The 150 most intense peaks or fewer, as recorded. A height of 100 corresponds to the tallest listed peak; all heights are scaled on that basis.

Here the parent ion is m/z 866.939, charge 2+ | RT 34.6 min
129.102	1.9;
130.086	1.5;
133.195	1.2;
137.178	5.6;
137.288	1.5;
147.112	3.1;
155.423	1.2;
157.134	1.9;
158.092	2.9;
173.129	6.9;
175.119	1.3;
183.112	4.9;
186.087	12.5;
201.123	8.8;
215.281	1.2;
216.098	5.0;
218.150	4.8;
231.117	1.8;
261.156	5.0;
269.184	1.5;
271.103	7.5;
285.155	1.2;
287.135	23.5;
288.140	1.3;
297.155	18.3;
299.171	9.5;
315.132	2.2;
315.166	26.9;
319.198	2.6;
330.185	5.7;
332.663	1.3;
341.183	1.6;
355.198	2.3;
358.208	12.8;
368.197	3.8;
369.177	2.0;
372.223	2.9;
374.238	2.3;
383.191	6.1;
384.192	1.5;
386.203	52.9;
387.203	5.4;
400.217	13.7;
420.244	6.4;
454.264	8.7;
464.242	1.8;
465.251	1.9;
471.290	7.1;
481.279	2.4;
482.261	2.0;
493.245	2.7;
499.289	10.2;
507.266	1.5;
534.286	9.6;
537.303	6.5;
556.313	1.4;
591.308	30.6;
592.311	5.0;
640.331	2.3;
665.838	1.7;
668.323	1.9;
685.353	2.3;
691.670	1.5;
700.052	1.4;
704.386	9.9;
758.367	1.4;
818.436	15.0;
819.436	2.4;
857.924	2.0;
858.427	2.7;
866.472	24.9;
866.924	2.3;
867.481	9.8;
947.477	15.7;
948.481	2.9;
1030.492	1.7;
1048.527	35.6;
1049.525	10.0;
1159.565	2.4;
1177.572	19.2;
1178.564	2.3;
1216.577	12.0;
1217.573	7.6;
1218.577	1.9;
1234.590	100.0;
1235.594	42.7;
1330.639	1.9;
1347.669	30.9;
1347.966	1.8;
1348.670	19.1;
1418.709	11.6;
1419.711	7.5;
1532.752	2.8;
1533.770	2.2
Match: VTNALGETENIGNTTAK
Certainty: high, 99%
Modified residues: none
Molecular formula: C71H121N21O29
Calculated monoisotopic mass: 1731.8639 Da
Matched intensity: 83%
Source protein: TonB-dependent siderophore receptor (Pden_4373, A1BA93)
Position in protein: 580-596
Organism: Paracoccus denitrificans
Precursor neutral mass: 1731.863 Da
Order not fixed by the main ion series: V1-T2
Identified fragments: 147.112 = y1; 218.150 = y2; 319.198 = y3; 420.244 = y4; 534.286 = y5; 591.308 = y6; 704.386 = y7; 818.436 = y8; 947.477 = y9; 1048.527 = y10; 1177.572 = y11; 1234.590 = y12; 1347.669 = y13; 1418.709 = y14; 1532.752 = y15; 201.123 = b2; 315.166 = b3; 386.203 = b4; 499.289 = b5; 556.313 = b6; 685.353 = b7; 129.102 = y1-H2O; 130.086 = y1-NH3; 1159.565 = y11-H2O; 1216.577 = y12-H2O; 1330.639 = y13-NH3; 758.367 = y15-NH3++; 183.112 = b2-H2O; 297.155 = b3-H2O; 369.177 = b4-NH3; 481.279 = b5-H2O; 482.261 = b5-NH3; 668.323 = b7-NH3; 173.129 = a2; 358.208 = a4; 471.290 = a5; 858.427 = p-NH3++; 158.092 = internal-NA-CO; 186.087 = internal-NA; 216.098 = internal-TN; 285.155 = internal-NIG; 287.135 = internal-TNA; 299.171 = internal-NAL; 400.217 = internal-TNAL; 288.140 = internal-TNA M+1; 387.203 = b4 M+1; 592.311 = y6 M+1; 819.436 = y8 M+1; 948.481 = y9 M+1; 1049.525 = y10 M+1; 1217.573 = y12-H2O M+1; 1218.577 = y12-H2O M+2; 1235.594 = y12 M+1; 1348.670 = y13 M+1; 1419.711 = y14 M+1

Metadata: The sample originates from Paracoccus denitrificans SD1. The study asks which enzymes let Paracoccus denitrificans grow on the PET monomer ethylene glycol. Label-free whole-cell proteomics compared cells grown on ethylene glycol with cells grown on glyoxylate, and also profiled laboratory-evolved strains grown on ethylene glycol. Sample details: material: cells. Digestion: trypsin. The spectra come from Orbitrap Exploris 480, and fragmentation was by HCD.